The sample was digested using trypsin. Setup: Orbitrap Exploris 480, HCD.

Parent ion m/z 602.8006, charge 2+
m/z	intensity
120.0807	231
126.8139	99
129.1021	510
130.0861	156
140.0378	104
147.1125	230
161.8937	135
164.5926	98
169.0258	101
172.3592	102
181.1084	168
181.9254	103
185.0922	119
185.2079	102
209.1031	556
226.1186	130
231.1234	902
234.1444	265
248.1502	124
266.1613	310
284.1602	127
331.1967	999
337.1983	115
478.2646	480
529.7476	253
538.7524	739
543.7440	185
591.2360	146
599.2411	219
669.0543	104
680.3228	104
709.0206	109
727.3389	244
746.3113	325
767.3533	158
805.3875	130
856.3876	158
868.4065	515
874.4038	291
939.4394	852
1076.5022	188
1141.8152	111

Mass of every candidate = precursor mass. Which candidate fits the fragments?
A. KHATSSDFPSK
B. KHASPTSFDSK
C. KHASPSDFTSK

Answer A: KHATSSDFPSK.

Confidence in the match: confident
Peaks accounted for:
120.0807	immonium F
129.1021	y1-H2O
130.0861	y1-NH3
147.1125	y1
181.1084	internal HA-CO
185.0922	internal PS
209.1031	internal HA
234.1444	y2
248.1502	b2-H2O
266.1613	b2
331.1967	y3
337.1983	b3
478.2646	y4
529.7476	b10^2+
538.7524	y10^2+
680.3228	y6
727.3389	b7
767.3533	y7
856.3876	b8-H2O
868.4065	y8
874.4038	b8
939.4394	y9
1076.5022	y10